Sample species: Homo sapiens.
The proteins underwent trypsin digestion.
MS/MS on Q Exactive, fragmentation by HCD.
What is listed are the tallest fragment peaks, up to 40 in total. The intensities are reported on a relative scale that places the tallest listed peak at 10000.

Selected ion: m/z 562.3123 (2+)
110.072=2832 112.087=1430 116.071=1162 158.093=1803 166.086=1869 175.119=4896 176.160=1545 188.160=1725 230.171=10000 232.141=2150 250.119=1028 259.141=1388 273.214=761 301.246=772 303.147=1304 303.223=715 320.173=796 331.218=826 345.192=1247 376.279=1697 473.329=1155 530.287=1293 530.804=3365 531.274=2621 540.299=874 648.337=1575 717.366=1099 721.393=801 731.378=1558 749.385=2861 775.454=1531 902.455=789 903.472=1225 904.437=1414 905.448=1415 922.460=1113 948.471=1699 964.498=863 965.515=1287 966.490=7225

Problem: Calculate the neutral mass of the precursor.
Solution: M = (m/z − 1.00728) × 2 = 1122.610 Da.

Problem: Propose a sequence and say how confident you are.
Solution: (tmt)-TTESTVTR (prob. 0.99)

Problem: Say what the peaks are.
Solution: 112.087 (imm R-NH3); 158.093 (y1-NH3); 175.119 (y1); 230.171 (whole tag); 259.141 (y2-NH3); 303.223 (a1); 331.218 (b1); 648.337 (b4); 721.393 (a5); 731.378 (b5-H2O); 749.385 (b5)

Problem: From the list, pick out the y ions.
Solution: y1.

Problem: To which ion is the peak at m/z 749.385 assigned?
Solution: The peak at m/z 749.385 is b5: the first 5 residues (TTEST), charge 1+.